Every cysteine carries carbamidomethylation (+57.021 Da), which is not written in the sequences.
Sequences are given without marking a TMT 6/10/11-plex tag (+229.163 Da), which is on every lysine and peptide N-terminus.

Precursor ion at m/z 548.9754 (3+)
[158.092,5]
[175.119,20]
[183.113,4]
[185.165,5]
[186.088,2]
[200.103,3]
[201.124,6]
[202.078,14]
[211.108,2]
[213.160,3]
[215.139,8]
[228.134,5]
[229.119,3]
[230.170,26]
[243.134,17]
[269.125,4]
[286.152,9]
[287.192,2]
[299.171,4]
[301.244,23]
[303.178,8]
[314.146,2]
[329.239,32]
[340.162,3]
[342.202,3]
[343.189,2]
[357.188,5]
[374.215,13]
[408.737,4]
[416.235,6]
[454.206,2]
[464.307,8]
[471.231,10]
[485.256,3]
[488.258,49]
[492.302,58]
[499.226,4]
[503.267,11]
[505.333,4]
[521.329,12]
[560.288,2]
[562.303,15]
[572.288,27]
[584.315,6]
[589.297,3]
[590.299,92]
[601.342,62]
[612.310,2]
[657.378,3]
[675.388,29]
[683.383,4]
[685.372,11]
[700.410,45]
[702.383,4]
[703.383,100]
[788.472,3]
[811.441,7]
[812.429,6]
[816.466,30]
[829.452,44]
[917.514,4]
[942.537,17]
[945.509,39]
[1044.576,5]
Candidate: GESSILEVLNAQR - almost certain, 99%
Modifications: only the fixed ones
Molecular formula: C67[13C]4H122N19[15N]O24
Calculated mass: 1643.9045 Da
Error: -0.1 ppm
Matched intensity: 81%
Annotation:
158.092,y1-NH3
175.119,y1
183.113,int SI-H2O
185.165,int VL-CO
186.088,int NA
200.103,int AQ
201.124,int SI
211.108,int EV-H2O
213.160,int VL
215.139,int LE-CO
228.134,int LN
229.119,int EV
230.170,intact tag
243.134,int LE
286.152,y2-NH3
287.192,b1
299.171,int LNA
303.178,y2
314.146,int NAQ
342.202,int LEV
357.188,y3-NH3
374.215,y3
416.235,b2
471.231,y4-NH3
485.256,b3-H2O
488.258,y4
503.267,b3
562.303,a4
572.288,b4-H2O
584.315,y5-NH3
590.299,b4
601.342,y5
675.388,a5
683.383,y6-NH3
685.372,b5-H2O
700.410,y6
703.383,b5
788.472,a6
811.441,y7-H2O
812.429,y7-NH3
816.466,b6
829.452,y7
917.514,a7
942.537,y8
945.509,b7
1044.576,b8

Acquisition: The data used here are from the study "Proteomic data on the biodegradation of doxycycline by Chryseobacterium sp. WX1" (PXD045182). The analysed material came from Chryseobacterium sp. P567. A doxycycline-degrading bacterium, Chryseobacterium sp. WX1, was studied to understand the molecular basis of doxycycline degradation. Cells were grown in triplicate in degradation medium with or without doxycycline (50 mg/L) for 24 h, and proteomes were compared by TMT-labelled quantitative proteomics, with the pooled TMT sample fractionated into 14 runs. Sample details: strain: WX1; material: cells; time: 24 h; medium: doxycycline degradation medium. Digestion: trypsin. Acquisition details: instrument Orbitrap Exploris 480, fragmentation HCD.